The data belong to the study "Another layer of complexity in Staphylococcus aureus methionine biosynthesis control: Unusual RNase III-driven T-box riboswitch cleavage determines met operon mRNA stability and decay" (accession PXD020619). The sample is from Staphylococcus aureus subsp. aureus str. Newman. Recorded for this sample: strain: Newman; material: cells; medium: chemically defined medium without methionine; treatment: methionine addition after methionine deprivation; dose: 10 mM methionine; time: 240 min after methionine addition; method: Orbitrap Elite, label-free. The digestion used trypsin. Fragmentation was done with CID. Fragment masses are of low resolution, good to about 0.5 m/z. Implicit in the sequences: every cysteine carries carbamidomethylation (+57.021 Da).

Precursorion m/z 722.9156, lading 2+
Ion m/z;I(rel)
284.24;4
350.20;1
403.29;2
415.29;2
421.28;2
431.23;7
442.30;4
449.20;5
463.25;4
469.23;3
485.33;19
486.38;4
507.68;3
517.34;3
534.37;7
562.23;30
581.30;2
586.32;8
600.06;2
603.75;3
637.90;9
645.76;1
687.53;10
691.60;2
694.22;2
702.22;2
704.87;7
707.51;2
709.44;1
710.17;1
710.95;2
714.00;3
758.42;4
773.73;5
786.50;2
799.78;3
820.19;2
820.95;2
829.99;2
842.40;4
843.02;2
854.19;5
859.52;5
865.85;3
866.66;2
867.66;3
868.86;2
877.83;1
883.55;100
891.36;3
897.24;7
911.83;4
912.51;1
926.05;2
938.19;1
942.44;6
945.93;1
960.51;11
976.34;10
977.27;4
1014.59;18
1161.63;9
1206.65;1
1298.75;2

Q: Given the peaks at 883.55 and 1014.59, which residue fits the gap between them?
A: They sit 131.04 apart, and that matches methionine (M) (residue mass 131.04).

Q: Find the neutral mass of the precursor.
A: 1443.817 Da, calculated as (m/z − 1.00728) × 2.

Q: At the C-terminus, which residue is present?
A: Lysine, symbol K.

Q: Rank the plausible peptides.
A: AVIFMPVTTPLQK (confidence 0.99)

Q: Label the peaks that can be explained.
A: 485.33 is y4+ | 586.32 is y5+ +T | 786.50 is y7+ +VT | 883.55 is y8+ +P | 442.30 is y8++ | 1014.59 is y9+ +M | 507.68 is y9++ | 1161.63 is y10+ +F | 637.90 is y11++ +I | 284.24 is b3+ +AVI | 431.23 is b4+ +F | 562.23 is b5+ +M | 758.42 is b7+ +PV | 859.52 is b8+ +T | 960.51 is b9+ +T | 1298.75 is b12+ +PLQ | 842.40 is b8-NH3+ | 942.44 is b9-H2O+ | 403.29 is a4+ | 534.37 is a5+ | 687.53 is y6+ or y12++ | 714.00 is parent-H2O++ | 486.38 is y4+ iso1

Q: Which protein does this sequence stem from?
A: L-threonine dehydratase biosynthetic IlvA (ilvA, Q99SJ1), residues 99 to 111.

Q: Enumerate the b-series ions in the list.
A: b3, b4, b5, b7, b8, b9 and b12.